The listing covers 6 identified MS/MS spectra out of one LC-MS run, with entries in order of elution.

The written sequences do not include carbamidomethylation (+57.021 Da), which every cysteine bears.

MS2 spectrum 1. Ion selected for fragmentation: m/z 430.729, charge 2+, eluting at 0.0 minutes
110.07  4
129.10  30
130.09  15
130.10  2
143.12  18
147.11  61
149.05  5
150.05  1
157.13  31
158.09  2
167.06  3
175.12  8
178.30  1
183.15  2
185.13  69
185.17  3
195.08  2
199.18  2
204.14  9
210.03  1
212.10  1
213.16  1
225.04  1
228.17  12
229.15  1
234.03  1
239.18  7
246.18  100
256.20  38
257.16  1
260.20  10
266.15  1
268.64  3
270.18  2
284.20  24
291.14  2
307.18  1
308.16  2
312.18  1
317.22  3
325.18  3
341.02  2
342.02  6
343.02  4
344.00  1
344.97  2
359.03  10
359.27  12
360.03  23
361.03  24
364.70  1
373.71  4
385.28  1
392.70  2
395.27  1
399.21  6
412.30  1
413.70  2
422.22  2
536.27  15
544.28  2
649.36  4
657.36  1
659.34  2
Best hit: NPLHSHR - fairly high, 90%
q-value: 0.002
Peak labels: 110.07 = immonium H; 158.09 = y1-17; 175.12 = y1; 195.08 = b2-17; 212.10 = b2; 268.64 = y4^2; 307.18 = b3-18; 308.16 = b3-17; 312.18 = y2; 364.70 = y6-18^2; 373.71 = y6^2; 399.21 = y3; 422.22 = prec-17^2; 536.27 = y4; 649.36 = y5

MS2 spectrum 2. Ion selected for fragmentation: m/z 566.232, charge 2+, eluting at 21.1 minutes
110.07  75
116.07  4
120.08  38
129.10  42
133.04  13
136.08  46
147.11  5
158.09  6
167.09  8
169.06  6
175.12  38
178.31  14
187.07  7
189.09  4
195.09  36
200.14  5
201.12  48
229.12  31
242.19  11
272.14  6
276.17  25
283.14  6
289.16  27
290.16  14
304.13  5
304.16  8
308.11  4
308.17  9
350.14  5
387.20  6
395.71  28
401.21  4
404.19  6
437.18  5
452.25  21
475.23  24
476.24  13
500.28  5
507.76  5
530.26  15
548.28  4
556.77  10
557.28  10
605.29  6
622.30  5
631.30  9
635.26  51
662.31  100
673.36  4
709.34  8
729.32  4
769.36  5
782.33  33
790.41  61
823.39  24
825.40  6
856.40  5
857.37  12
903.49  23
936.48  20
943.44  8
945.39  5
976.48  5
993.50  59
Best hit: EGYFCADNR - high, 99%
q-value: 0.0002
Peak labels: 120.08 = immonium F; 133.04 = immonium C(cam); 136.08 = immonium Y; 158.09 = y1-17; 169.06 = b2-18; 175.12 = y1; 187.07 = b2; 272.14 = y2-17; 289.16 = y2; 350.14 = b3; 404.19 = y3; 475.23 = y4; 635.26 = y5; 782.33 = y6; 945.39 = y7
Another precursor seems to contribute: DIIKGEAETR (2+), giving 229.12 = b2; 276.17 = y2; 476.24 = y4; 605.29 = y5; 662.31 = y6; 790.41 = y7; 903.49 = y8

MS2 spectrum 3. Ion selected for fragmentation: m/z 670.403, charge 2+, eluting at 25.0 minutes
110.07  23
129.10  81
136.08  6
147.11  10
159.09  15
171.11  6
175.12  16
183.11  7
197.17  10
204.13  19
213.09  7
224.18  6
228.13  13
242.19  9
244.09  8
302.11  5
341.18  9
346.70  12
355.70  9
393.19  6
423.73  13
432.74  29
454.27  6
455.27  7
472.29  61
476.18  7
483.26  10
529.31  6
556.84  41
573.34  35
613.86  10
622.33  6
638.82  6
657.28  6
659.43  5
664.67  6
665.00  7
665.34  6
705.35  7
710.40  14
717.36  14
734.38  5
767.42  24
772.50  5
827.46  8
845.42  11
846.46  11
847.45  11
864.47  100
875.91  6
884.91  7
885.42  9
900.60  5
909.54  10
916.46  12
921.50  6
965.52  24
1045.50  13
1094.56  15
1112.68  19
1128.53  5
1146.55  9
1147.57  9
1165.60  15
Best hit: INPDKIKDVIGK - fairly high, 90%
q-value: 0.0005
Peak labels: 129.10 = y1-18; 147.11 = y1; 204.13 = y2; 228.13 = b2; 556.84 = y10^2; 613.86 = y11^2; 772.50 = y7; 900.60 = y8; 1112.68 = y10

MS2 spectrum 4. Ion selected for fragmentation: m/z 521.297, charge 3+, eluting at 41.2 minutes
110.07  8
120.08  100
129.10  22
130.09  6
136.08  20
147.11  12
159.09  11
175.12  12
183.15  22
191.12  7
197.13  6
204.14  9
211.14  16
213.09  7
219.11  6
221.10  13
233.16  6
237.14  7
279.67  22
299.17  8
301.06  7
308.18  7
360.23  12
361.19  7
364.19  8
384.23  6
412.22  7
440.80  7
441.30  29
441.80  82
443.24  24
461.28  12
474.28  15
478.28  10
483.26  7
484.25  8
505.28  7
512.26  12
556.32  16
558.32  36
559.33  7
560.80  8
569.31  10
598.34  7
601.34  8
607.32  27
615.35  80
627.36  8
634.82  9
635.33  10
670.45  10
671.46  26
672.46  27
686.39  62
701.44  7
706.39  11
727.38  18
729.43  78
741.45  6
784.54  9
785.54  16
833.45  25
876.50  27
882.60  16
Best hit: KPVGSFLFAGPTGVGK - high, 99%
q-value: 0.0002
Peak labels: 120.08 = immonium F; 129.10 = y1-18; 130.09 = y1-17; 147.11 = y1; 191.12 = FA-28 internal; 197.13 = PV internal; 204.14 = y2; 219.11 = FA internal; 279.67 = y6^2; 299.17 = y7-18^2; 308.18 = y7^2; 360.23 = y4; 461.28 = y5; 558.32 = y6; 598.34 = b6-18; 601.34 = PVGSFL internal; 615.35 = y7; 686.39 = y8; 701.44 = a7; 729.43 = b7; 833.45 = y9; 876.50 = b8

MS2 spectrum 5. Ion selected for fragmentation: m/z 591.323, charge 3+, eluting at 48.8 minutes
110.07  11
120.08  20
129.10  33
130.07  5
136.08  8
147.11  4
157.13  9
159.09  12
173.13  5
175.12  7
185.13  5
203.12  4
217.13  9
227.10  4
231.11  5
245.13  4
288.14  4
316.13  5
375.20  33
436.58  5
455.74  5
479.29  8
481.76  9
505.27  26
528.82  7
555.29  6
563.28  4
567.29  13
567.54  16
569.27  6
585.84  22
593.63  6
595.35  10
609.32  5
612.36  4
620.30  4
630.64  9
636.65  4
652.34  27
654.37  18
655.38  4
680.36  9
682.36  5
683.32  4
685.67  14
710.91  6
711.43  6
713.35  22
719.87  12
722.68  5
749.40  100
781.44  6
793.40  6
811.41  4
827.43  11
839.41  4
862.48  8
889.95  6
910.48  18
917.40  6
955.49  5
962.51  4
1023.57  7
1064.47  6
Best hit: VKNPGVWELPFGTTAR - fairly high, 90%
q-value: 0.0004
Peak labels: 120.08 = immonium F; 159.09 = immonium W; 175.12 = y1; 217.13 = PF-28 internal; 245.13 = PF internal; 288.14 = WE-28 internal; 316.13 = WE internal; 375.20 = y7^2; 455.74 = b8^2; 505.27 = y5; 569.27 = PGVWE internal; 652.34 = y6; 682.36 = PGVWEL internal; 749.40 = y7; 781.44 = b7; 862.48 = y8; 910.48 = b8; 1023.57 = b9

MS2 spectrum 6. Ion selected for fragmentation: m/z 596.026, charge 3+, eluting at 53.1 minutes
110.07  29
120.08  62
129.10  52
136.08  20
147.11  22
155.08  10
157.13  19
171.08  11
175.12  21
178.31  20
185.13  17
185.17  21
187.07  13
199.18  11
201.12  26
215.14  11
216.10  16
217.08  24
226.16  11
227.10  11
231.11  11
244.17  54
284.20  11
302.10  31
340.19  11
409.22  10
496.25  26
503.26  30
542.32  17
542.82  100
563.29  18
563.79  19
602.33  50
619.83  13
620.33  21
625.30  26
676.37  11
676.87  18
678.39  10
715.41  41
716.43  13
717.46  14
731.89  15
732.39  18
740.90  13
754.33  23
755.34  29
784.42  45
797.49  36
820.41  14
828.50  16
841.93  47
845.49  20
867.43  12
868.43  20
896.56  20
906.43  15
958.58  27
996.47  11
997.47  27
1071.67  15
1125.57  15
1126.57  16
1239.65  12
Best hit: KVLFTQAGLLLVEQAR - fairly high, 90%
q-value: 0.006
Peak labels: 120.08 = immonium F; 175.12 = y1; 503.26 = y4; 602.33 = y5; 715.41 = y6; 828.50 = y7; 845.49 = b8; 958.58 = b9; 1071.67 = b10
Another precursor seems to contribute: TDSQILKELEESSFR (3+), giving 217.08 = b2; 409.22 = y3; 496.25 = y4; 625.30 = y5; 867.43 = y7; 996.47 = y8

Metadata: Enzymatic digestion was performed using trypsin. Instrument used: Orbitrap Fusion Lumos. Fragmentation used: HCD.